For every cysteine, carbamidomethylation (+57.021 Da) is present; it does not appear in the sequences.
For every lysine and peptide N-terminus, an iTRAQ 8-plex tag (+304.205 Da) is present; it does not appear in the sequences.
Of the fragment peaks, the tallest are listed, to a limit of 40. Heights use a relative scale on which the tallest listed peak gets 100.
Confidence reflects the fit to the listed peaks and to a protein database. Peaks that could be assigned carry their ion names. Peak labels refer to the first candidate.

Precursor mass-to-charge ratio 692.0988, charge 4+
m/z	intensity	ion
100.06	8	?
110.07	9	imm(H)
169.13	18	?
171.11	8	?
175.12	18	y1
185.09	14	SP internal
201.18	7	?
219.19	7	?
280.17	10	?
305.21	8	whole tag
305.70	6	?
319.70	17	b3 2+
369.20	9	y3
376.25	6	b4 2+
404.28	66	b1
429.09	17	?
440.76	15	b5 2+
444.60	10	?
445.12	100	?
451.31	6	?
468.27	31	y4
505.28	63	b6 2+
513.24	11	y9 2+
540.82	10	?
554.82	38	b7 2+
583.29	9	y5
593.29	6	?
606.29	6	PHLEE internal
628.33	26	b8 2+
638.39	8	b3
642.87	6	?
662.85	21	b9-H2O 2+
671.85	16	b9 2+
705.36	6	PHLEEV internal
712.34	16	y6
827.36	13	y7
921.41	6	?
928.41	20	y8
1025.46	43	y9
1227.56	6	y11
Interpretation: VPHLEEVM(+15.99)SPVTTPTDEDVGHR
Reliability: 0.99
Competing matches: none
Mods: oxidation on M8; Elemental formula: C111[13C]7H189N32[15N]O41S; Theoretical neutral mass: 2764.3645 Da; Explained intensity: 69%; Bonds covered: 17 of 21; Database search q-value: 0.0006; Stretches of unproven order: P2-H3, P10-V11, G20-H21

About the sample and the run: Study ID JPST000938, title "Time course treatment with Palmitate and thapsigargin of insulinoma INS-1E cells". The material is from Rattus rattus. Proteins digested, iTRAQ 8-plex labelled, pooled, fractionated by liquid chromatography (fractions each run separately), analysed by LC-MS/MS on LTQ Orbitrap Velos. Recorded for this sample: material: INS-1E insulinoma cells; strain: INS-1E. Enzymatic digestion was performed using trypsin. Mass spectrometer: LTQ Orbitrap Velos. Fragmentation method: HCD.